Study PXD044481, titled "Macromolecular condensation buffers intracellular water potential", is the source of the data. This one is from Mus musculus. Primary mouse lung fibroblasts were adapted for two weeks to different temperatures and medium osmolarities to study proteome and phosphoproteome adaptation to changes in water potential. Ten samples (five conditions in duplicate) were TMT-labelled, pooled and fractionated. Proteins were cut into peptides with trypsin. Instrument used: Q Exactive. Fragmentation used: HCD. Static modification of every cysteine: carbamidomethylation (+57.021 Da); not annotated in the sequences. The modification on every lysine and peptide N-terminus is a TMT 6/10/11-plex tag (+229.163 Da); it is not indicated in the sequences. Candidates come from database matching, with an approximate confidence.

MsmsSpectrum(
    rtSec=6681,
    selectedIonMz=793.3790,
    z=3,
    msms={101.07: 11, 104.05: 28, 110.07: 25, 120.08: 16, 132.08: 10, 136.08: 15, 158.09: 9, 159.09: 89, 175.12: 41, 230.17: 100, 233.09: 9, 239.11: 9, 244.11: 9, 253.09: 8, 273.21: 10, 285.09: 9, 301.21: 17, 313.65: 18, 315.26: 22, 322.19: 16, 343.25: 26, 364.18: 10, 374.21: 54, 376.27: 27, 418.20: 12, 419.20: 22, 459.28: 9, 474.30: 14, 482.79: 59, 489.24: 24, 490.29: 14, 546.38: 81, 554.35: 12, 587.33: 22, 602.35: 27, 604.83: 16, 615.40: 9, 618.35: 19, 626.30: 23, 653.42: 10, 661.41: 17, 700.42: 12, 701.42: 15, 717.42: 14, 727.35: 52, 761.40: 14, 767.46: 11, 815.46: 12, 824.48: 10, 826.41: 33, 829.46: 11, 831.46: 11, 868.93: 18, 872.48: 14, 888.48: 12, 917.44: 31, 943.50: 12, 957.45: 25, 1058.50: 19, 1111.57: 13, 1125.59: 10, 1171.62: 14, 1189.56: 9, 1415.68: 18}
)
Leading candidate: IM(ox)QVNGWDMTMVTHDQAR
Posterior probability: 0.80
Not ruled out: IMQVNGWDM(ox)TMVTHDQAR - 0.20
Fragment matches for the first candidate:
* 101.07 = immonium Q
* 104.05 = immonium M
* 110.07 = immonium H
* 158.09 = y1-17
* 159.09 = immonium W
* 175.12 = y1
* 230.17 = tag ion
* 233.09 = internal MT
* 239.11 = internal TH
* 244.11 = internal GW
* 253.09 = internal HD
* 313.65 = y5(2+)
* 315.26 = a1
* 343.25 = b1
* 364.18 = y6(2+)
* 374.21 = y3
* 489.24 = y4
* 490.29 = b2
* 554.35 = b3-64
* 618.35 = b3
* 626.30 = y5
* 653.42 = b4-64
* 717.42 = b4
* 727.35 = y6
* 767.46 = b5-64
* 824.48 = b6-64
* 826.41 = y7
* 831.46 = b5
* 888.48 = b6
* 957.45 = y8
* 1058.50 = y9
* 1125.59 = b8-64
* 1189.56 = precursor(2+)
Apparently also in the isolation window: AGTQIENIDEDFRDGLK [z=3] - y1 376.27, b3 459.28, y3 546.38, b4 587.33, y4 661.41, b5 700.42, b6 829.46, b7 943.50, b9 1171.62, b11 1415.68